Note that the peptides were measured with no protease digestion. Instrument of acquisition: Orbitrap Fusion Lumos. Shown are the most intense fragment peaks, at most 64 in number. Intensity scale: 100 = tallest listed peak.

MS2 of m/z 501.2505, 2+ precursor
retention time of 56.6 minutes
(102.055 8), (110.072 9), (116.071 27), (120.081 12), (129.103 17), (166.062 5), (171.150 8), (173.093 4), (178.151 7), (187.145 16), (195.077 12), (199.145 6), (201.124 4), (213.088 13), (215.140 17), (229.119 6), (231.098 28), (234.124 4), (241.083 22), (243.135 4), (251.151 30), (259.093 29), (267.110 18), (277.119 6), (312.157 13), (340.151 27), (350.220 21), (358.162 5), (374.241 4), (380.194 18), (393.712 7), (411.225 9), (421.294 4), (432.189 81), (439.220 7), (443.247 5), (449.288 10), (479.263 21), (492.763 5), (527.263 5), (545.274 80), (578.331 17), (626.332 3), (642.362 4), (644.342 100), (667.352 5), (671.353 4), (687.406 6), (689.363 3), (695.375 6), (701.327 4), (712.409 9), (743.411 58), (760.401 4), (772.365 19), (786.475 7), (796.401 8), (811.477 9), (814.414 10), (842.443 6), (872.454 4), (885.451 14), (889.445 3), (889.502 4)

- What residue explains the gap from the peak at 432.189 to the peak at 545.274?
  Subtraction gives 113.085, which matches the residue mass of leucine or isoleucine (L/I) (113.084).

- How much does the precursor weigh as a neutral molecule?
  1000.486 Da [(m/z − 1.00728) × 2].

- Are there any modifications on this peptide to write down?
  No, none to report.

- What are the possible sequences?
  EEVVIHEF - 99%

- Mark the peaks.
  a1 = 102.06, imm H = 110.07, imm F = 120.08, int(VV-CO) = 171.15, int(VV) = 199.15, int(EV-CO) = 201.12, int(EV) = 229.12, a2 = 231.10, b2-H2O = 241.08, int(IH) = 251.15, b2 = 259.09, int(HE) = 267.11, y2-H2O = 277.12, b3-H2O = 340.15, int(VIH) = 350.22, b3 = 358.16, int(IHE) = 380.19, y3 = 432.19, b4-H2O = 439.22, int(VVIH) = 449.29, int(VIHE) = 479.26, y4-H2O = 527.26, y4 = 545.27, y5-H2O = 626.33, y5 = 644.34, b6-H2O = 689.36, y6 = 743.41, y7 = 872.45

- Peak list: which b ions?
  b2 and b3.